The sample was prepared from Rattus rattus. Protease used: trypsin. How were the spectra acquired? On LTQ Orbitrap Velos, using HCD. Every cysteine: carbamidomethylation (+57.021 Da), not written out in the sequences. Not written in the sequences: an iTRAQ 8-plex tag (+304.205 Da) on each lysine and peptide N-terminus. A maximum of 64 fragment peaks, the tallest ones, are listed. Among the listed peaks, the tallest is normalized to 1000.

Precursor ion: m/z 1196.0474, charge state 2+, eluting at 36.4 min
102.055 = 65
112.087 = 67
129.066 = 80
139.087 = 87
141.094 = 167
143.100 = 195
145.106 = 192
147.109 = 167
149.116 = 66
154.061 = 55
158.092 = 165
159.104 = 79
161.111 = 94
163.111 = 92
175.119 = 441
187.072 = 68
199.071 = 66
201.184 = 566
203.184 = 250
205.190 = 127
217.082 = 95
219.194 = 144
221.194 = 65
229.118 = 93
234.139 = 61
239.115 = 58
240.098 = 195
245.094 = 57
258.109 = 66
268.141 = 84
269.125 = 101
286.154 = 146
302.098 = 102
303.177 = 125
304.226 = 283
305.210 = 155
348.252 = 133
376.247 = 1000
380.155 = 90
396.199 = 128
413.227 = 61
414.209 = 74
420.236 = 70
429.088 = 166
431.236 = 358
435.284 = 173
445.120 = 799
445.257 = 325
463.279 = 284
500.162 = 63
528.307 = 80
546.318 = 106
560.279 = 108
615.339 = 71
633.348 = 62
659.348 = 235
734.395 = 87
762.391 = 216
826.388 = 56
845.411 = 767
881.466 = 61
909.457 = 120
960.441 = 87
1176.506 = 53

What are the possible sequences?
ASM[Oxidation]SEFLESEDGEVEQQR
P(correct): 0.99

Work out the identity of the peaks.
102.055,imm(E)
112.087,imm(R-NH3)
158.092,y1-NH3
175.119,y1
187.072,GE internal
199.071,SE-H2O internal
217.082,SE internal
229.118,EV internal
240.098,EQ-H2O internal
258.109,EQ internal
286.154,y2-NH3
302.098,EDG internal
303.177,y2
305.210,whole tag
348.252,a1
376.247,b1
413.227,y3-H2O
414.209,y3-NH3
431.236,y3
435.284,a2
463.279,b2
546.318,b3-CH4SO
560.279,y4
633.348,b4-CH4SO
659.348,y5
762.391,b5-CH4SO
826.388,b5
845.411,y7
909.457,b6-CH4SO
960.441,y8
1176.506,y10

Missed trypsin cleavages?
It has none.

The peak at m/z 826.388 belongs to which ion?
Identity of m/z 826.388: b5 - the first 5 residues (ASMSE), charge 1+.

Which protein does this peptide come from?
SUZ12 polycomb repressive complex 2 subunit (Suz12, A0A8I6AIG5, Rattus norvegicus), residues 537 to 554.

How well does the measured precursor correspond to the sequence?
Calc. m/z 1196.0498, error -2.0 ppm.